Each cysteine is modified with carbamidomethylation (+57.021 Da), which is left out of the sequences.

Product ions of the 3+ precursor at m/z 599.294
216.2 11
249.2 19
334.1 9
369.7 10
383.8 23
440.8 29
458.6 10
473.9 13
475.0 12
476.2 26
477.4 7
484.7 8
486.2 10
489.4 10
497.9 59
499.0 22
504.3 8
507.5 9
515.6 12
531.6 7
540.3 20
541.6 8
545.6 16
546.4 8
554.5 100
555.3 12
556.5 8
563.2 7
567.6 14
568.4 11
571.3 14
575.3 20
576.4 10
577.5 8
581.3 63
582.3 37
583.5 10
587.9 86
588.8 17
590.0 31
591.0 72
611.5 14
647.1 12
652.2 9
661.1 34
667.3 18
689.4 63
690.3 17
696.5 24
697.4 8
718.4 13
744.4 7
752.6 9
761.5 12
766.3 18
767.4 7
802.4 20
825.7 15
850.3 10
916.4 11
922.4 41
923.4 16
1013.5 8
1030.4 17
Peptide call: HHQTYVNNLNVAEEK
Assignment confidence: 0.99
Formula: C77H118N24O26
Bond coverage: 11 of 14
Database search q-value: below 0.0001
Precursor neutral mass: 1794.860 Da
Fragment assignments: 334.1 is b_5^2, 383.8 is b_6^2, 440.8 is b_7^2, 476.2 is y_4, 477.4 is y_4 13C, 486.2 is b_4-H2O, 497.9 is b_8^2, 504.3 is b_4, 515.6 is y_9^2, 554.5 is b_9^2, 575.3 is y_5, 576.4 is y_5 13C, 611.5 is b_10^2, 647.1 is y_11^2, 661.1 is b_11^2, 667.3 is b_5, 689.4 is y_6, 690.3 is y_6 13C, 696.5 is b_12^2, 761.5 is y_13^2, 766.3 is b_6, 767.4 is b_6 13C, 802.4 is y_7, 825.7 is b_14^2, 916.4 is y_8, 1013.5 is y_9-NH3, 1030.4 is y_9

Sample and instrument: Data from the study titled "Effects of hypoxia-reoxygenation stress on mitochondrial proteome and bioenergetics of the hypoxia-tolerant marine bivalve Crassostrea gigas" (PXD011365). The origin of the sample is Magallana gigas. Conditions of this sample: material: gill mitochondria; extract: phosphoprotein-enriched mitochondrial proteins. Cleaved with trypsin. Expect fragment mass errors of up to 0.5 m/z.